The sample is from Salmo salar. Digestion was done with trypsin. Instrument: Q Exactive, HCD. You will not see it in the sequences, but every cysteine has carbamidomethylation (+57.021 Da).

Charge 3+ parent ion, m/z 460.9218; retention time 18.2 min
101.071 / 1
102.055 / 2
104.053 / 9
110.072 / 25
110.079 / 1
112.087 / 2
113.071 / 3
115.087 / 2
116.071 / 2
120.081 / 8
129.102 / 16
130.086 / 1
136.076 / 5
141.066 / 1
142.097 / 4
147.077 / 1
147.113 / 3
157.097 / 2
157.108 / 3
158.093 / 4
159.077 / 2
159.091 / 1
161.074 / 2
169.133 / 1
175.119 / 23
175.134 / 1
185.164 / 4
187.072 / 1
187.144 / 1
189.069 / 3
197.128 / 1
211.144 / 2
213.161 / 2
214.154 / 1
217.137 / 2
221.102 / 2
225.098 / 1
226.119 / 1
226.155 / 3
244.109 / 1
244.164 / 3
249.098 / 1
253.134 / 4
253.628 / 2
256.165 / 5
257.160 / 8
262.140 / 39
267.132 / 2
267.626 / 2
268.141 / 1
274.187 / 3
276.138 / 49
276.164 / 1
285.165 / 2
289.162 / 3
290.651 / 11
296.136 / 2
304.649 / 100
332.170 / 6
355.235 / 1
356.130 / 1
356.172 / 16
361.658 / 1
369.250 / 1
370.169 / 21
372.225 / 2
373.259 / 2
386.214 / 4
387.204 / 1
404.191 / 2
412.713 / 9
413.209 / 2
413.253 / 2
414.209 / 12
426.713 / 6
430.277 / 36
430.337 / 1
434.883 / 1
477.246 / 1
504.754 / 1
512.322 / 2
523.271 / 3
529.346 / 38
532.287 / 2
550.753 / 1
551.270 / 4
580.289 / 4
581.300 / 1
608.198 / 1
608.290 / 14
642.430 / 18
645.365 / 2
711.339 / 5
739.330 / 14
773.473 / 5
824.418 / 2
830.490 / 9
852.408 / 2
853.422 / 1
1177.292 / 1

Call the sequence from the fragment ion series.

The precursor, m/z 460.9218 with charge state 3+, has neutral mass 1379.744 Da.

The y series is read from the C-terminus and starts from water plus a proton (19.018):
y1 175.119: +156.101 = R
y2 274.187: +99.068 = V
y3 373.259: +99.072 = V
y4 430.277: +57.018 = G
y5 529.346: +99.069 = V
y6 642.430: +113.084 = L/I
y7 773.473: +131.043 = M
y8 830.490: +57.017 = G
Delta (MH+ - last y): 550.26 = a gap that this step does not resolve

b ions: N-terminus first, starting mass one proton (1.007):
b2 285.165: +284.158 = a gap that may be Q + R (this step gives no order)
b3 414.209: +129.044 = E
b4 551.270: +137.061 = H
b5 608.290: +57.020 = G
b6 739.330: +131.040 = M
b7 852.408: +113.078 = L/I

From these steps alone: [284.158 Da]EHGMLVGVVR. L = Leu or Ile.

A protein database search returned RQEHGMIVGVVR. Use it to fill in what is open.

Gap 284.158 -> RQ (284.160)
Whole peptide: calculated 1379.746 Da, measured 1379.744.

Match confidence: almost certain, 99%
Fragment ions:
y1	175.119
y2	274.187
y3	373.259
y4	430.277
y5	529.346
y6	642.430
y7	773.473
y8	830.490
b2	285.165
b3	414.209
b4	551.270
b4^2+	276.138
b5	608.290
b5^2+	304.649
b6	739.330
b6^2+	370.169
b7	852.408
b7^2+	426.713
b9^2+	504.754
y1-H2O	157.108
y1-NH3	158.093
y2-NH3	257.160
y4-NH3	413.253
y5-NH3	512.322
b2-NH3	268.141
b4-H2O^2+	267.132
b4-NH3^2+	267.626
b5-NH3^2+	296.136
b6-NH3^2+	361.658
a3	386.214
a4	523.271
a6	711.339
a7	824.418
int. VG-CO	129.102
int. VG	157.097
int. GM-CO	161.074
int. IV-CO	185.164
int. GM	189.069
int. IV	213.161
int. VGV	256.165
int. VGVV	355.235
int. IVGV	369.250
Q immonium	101.071
E immonium	102.055
M immonium	104.053
H immonium	110.072
R-NH3 immonium	112.087